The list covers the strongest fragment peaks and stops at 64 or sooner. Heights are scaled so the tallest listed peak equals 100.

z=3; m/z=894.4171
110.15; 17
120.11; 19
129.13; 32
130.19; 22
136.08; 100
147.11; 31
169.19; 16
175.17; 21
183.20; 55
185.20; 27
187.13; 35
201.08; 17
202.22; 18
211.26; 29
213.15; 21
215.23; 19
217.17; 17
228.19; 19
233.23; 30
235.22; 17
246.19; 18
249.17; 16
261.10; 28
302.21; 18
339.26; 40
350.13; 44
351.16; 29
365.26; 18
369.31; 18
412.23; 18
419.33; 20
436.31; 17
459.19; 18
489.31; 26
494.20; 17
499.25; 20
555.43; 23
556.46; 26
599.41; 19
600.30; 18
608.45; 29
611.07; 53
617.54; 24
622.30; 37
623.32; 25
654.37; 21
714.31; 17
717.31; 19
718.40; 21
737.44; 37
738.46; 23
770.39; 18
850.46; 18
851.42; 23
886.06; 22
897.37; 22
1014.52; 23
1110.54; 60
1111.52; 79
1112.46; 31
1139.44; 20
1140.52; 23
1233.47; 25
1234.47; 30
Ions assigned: y1 at 147.11; y2 at 246.19; y3 at 436.31; y5 at 622.30; y6 at 737.44; y6++ at 369.31; y7 at 850.46; y9 at 1110.54; y17++ at 1014.52; b2 at 202.22; b6 at 654.37; b11 at 1233.47; b11++ at 617.54; y1-H2O at 129.13; y2-H2O at 228.19; b5-H2O at 499.25; b11-H2O++ at 608.45; H immonium at 110.15; F immonium at 120.11; Y immonium at 136.08; y6 13C at 738.46
Proposed peptides:
1) NSDTVHDFTTDPIQPYIDGEW[+3.9949]VK (confidence 0.90)
Mods: oxidation to kynurenine on W21 | Calculated mass: 2680.2293 Da | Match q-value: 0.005 | Observed mass: 2680.229 Da

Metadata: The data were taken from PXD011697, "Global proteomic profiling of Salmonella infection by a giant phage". Sample conditions: organism: Salmonella enterica serovar Typhimurium; material: cells; medium: M9CA medium with glucose. Digest: trypsin. For these measurements the instrument was Orbitrap Fusion Lumos. The fragment scans are low resolution (about ±0.5 m/z).